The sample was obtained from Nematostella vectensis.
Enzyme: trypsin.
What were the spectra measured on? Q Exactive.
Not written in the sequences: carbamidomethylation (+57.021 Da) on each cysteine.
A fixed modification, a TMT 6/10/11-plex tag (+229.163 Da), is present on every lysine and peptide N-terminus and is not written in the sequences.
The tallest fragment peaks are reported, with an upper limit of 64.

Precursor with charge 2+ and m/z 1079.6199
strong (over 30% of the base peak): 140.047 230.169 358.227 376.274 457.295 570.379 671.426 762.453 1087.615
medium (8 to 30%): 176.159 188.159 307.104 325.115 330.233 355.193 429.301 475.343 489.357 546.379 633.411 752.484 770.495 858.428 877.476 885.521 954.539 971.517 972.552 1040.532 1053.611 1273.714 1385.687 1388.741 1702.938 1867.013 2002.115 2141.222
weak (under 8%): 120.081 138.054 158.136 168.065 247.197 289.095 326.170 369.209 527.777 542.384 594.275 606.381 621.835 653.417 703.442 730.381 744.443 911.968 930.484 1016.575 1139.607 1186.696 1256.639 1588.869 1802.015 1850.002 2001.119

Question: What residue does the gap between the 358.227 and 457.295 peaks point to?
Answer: The separation is 99.068, consistent with valine (V) at residue mass 99.068.

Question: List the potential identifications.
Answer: QVLTVDSVPLDESGLK 99%

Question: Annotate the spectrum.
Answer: 230.169 -> cleaved tag, 326.170 -> internal PLD, 330.233 -> a1, 358.227 -> b1, 376.274 -> y1, 429.301 -> a2, 457.295 -> b2, 489.357 -> y2, 542.384 -> a3, 546.379 -> y3, 570.379 -> b3, 633.411 -> y4, 653.417 -> b4-H2O, 671.426 -> b4, 744.443 -> y5-H2O, 752.484 -> b5-H2O, 762.453 -> y5, 770.495 -> b5, 877.476 -> y6, 885.521 -> b6, 954.539 -> b7-H2O, 972.552 -> b7, 1053.611 -> b8-H2O, 1087.615 -> y8, 1273.714 -> y10, 1388.741 -> y11, 1588.869 -> y13